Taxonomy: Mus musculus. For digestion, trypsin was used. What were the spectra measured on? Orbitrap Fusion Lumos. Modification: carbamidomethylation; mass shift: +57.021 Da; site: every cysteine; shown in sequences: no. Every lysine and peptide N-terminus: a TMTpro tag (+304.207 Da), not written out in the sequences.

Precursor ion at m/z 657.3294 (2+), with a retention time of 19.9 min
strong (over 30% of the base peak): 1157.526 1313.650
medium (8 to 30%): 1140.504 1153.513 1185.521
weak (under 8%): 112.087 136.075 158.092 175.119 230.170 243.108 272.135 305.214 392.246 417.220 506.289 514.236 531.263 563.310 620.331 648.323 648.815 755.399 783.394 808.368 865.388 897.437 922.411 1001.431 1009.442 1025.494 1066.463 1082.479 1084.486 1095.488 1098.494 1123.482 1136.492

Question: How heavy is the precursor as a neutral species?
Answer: 1312.644 Da, where the mass equals 2 times (m/z − 1.00728).

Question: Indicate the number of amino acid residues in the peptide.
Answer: The peptide has 10 residues.

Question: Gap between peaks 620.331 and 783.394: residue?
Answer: Spacing 163.063 -> tyrosine (Y), residue mass 163.063.

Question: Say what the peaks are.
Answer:
| m/z | ion |
|---|---|
| 175.119 | y1 |
| 417.220 | y3 |
| 531.263 | y4 |
| 808.368 | y7 |
| 865.388 | y8 |
| 922.411 | y9 |
| 392.246 | b1 |
| 506.289 | b3 |
| 563.310 | b4 |
| 620.331 | b5 |
| 783.394 | b6 |
| 897.437 | b7 |
| 1025.494 | b8 |
| 158.092 | y1-NH3 |
| 272.135 | y2-NH3 |
| 514.236 | y4-NH3 |
| 755.399 | a6 |
| 648.323 | precursor-H2O 2+ |
| 648.815 | precursor-NH3 2+ |
| 1313.650 | precursor |
| 112.087 | R-NH3 immonium |
| 136.075 | Y immonium |
| 305.214 | tag ion |

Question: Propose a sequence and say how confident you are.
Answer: SGGGGYNQNR
Certainty: 99%

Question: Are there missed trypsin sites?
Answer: None were missed.

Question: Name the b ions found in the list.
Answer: b1, b3, b4, b5, b6, b7 and b8.

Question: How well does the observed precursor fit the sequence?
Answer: Calculated m/z: 657.3295; error: -0.2 ppm.

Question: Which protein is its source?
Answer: Heterogeneous nuclear ribonucleoprotein U-like protein 1 (Hnrnpul1, Q8VDM6), residues 665 to 674.